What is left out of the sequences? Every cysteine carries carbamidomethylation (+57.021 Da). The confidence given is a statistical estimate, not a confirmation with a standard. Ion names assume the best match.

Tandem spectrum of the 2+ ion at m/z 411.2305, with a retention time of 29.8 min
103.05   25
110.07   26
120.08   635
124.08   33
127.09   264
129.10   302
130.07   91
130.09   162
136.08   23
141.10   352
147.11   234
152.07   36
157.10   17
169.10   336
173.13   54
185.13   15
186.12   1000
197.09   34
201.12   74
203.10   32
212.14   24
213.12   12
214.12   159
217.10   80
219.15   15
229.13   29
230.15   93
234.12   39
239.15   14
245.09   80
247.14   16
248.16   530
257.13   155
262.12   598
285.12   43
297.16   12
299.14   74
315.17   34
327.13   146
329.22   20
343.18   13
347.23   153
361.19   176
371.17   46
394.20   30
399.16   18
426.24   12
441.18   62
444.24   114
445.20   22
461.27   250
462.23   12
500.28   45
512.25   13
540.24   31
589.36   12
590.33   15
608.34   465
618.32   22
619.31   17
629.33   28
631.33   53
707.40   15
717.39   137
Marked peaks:
y1+: 147.11
y4+: 461.27
y5+: 608.34
b2+: 214.12
b3+: 361.19
y1-H2O+: 129.10
y1-NH3+: 130.09
y4-NH3+: 444.24
y5-H2O+: 590.33
b2-NH3+: 197.09
b3-H2O+: 343.18
a2+: 186.12
int VF-CO: 219.15
int VF: 247.14
int SNL-H2O: 297.16
int SNL: 315.17
immonium F: 120.08
Top hit: NVFSNLK (fairly confident, 90%)
Modifications: none | Molecular formula: C37H60N10O11 | Share of listed intensity explained: 47% | Cleavages seen: 3 of 6 | Observed mass: 820.446 Da | Residues whose order the peaks leave open: N1-V2, S4-L6

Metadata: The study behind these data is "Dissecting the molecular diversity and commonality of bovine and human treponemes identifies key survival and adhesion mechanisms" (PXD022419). Conditions of this sample: organism: Treponema pedis; material: cell pellet. Proteolysis: trypsin. The peptides were measured on Q Exactive.